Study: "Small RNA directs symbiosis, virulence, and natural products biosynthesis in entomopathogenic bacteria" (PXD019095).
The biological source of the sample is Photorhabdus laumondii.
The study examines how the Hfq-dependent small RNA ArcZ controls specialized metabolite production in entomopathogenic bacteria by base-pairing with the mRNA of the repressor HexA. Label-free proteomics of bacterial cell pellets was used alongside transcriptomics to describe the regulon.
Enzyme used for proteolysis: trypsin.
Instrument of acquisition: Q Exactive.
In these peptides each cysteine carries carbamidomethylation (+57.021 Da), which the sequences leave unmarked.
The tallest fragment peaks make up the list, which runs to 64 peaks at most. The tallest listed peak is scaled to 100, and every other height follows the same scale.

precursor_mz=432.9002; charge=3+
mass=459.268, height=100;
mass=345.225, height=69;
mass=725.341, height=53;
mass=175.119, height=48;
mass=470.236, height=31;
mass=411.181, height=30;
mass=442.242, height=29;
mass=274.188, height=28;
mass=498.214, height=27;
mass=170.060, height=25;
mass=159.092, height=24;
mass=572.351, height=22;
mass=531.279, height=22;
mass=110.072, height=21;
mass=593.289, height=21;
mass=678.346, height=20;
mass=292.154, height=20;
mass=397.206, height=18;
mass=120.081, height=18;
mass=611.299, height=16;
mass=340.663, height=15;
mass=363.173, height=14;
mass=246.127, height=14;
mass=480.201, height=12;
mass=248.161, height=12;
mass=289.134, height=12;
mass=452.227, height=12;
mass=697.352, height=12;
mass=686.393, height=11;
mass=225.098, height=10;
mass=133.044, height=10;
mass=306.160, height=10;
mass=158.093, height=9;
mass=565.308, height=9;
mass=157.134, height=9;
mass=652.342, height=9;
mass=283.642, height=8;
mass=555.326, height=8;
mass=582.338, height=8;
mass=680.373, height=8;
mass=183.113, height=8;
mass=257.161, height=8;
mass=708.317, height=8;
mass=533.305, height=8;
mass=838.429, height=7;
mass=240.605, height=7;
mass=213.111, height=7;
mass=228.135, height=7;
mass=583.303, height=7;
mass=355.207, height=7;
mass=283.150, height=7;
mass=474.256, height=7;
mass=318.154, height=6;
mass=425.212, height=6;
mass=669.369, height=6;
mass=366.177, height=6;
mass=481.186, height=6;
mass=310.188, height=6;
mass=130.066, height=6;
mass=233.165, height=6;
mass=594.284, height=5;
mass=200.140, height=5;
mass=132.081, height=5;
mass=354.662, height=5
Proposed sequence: CIHSLNLNAVR [0.99]
Modifications: only the fixed ones
Formula: C54H93N19O16S
Theoretical neutral mass: 1295.6768 Da
Error: +1.5 ppm
Matched intensity: 64%
Bond coverage: 8 of 10
From protein: 5'-methylthioadenosine/S-adenosylhomocysteine nucleosidase (mtnN, Q7N841)
Location: 132-142
Protein's organism: Photorhabdus laumondii
Neutral mass: 1295.679 Da
Peak annotations:
459.27 y4
345.23 y3
725.34 b6
175.12 y1
411.18 b3
442.24 y4-NH3
274.19 y2
498.21 b4
572.35 y5
110.07 Imm-H
593.29 b5-H2O
611.30 b5
363.17 b6²⁺
246.13 a2
480.20 b4-H2O
452.23 int. HSLN
697.35 a6
686.39 y6
225.10 int. HS
133.04 a1
158.09 y1-NH3
555.33 y5-NH3
257.16 y2-NH3
708.32 b6-NH3
838.43 b7
240.61 b4-H2O²⁺
228.14 int. LN
583.30 a5
669.37 y6-NH3
594.28 b5-H2O M+1
200.14 int. LN-CO
354.66 b6-NH3²⁺